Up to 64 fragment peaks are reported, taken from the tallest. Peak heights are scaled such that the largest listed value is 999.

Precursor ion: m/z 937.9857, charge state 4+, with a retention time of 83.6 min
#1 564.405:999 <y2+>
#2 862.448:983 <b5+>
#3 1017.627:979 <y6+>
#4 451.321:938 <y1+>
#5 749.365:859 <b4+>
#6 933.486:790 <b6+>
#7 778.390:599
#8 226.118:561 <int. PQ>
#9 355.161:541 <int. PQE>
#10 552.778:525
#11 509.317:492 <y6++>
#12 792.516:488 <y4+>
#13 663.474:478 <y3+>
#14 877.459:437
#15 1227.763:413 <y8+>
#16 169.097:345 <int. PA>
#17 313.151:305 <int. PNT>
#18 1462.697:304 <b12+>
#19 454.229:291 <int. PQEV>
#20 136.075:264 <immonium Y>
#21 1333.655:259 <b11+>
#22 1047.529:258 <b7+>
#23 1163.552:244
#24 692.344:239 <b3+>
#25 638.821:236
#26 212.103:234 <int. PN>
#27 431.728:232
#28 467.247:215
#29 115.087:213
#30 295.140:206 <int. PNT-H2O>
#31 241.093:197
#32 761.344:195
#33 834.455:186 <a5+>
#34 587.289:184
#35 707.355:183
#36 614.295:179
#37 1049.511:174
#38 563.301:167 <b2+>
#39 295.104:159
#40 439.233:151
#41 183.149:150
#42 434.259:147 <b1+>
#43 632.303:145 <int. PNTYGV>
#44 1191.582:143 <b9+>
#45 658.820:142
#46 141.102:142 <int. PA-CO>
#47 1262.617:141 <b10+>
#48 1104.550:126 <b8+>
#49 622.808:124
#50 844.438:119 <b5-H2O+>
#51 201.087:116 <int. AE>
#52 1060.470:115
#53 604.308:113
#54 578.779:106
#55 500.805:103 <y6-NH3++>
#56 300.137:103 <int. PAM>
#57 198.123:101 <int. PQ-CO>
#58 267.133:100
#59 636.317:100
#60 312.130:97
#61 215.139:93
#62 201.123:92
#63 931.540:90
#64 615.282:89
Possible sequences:
1. (tmtpro)-EEEGLANGSAAEPAMPNTYGVEPLPQEVLK(tmtpro) (firm)
Theoretical neutral mass: 3747.9163 Da
Mass error: -0.7 ppm
Share of listed intensity explained: 70%
Cleavages seen: 18 of 29
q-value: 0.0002
Protein's organism: Homo sapiens
Neutral mass: 3747.914 Da

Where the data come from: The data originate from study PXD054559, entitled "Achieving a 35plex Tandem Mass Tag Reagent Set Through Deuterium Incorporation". In terms of species, the sample is from Homo sapiens. Conditions of this sample: material: cells. Protease used: trypsin. Which fragmentation method? HCD.